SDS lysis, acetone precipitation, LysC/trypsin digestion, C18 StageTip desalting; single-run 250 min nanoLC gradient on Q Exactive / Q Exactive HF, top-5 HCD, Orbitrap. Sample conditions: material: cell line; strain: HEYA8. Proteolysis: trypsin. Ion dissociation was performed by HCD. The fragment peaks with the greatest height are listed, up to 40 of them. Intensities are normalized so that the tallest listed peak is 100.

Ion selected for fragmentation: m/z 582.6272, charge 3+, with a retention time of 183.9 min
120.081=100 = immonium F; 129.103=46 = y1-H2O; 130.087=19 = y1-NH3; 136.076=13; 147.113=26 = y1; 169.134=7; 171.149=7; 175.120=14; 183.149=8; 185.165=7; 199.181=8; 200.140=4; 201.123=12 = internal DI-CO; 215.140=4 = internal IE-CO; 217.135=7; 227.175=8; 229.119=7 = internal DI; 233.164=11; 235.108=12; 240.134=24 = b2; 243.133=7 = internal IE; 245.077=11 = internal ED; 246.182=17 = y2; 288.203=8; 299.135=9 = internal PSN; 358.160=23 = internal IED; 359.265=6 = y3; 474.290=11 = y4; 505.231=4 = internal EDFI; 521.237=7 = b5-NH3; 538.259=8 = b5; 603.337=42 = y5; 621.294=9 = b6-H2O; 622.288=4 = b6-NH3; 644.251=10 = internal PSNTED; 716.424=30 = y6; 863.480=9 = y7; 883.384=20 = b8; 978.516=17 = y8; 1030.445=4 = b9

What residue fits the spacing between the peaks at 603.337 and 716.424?
Measured gap 113.087 versus residue mass 113.084: a match to leucine or isoleucine (L/I).

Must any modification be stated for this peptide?
Yes: cyclisation to pyroglutamate on the N-terminus.

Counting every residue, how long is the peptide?
Peptide length = 15 residues.

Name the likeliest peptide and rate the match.
(pyro)-QKPSNTEDFIEDIVK
How sure: 0.99